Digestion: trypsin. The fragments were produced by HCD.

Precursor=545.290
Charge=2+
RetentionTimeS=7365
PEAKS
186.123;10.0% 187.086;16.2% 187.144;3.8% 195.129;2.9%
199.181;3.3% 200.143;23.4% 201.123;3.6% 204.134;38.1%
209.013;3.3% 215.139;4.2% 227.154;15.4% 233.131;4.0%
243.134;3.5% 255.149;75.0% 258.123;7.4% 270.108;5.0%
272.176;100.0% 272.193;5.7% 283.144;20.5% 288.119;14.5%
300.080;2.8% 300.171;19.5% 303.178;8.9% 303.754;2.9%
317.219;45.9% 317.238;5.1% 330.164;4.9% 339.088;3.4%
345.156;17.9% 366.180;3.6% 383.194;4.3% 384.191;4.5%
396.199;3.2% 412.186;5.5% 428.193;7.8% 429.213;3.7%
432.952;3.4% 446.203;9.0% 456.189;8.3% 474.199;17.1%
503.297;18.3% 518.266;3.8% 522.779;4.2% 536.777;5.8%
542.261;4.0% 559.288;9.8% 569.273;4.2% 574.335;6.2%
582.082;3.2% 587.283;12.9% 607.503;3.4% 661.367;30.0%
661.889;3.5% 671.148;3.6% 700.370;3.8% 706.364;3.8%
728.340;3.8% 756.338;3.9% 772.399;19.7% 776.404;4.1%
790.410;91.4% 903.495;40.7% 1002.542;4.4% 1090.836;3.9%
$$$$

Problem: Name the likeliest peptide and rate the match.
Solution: WLESAWIGK
ID confidence: 0.99

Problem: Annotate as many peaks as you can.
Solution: a2 = 272.176, y7 = 790.410, y3 = 317.219, y8 = 903.495, y2 = 204.134, y6 = 661.367, y7-H2O = 772.399, b2 = 300.171, y4 = 503.297, int SAW = 345.156, int ESAW = 474.199, int ESA = 288.119, b5 = 587.283, y2-H2O = 186.123, a5 = 559.288, int AW = 258.123, y5 = 574.335, p-NH3++ = 536.777, int ESA-H2O = 270.108, int LES = 330.164, b5-H2O = 569.273, int LE-CO = 215.139, b3 = 429.213, int LE = 243.134

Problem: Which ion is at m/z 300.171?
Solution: m/z 300.171 is identified as b2, representing the first 2 residues (WL), charge 1+.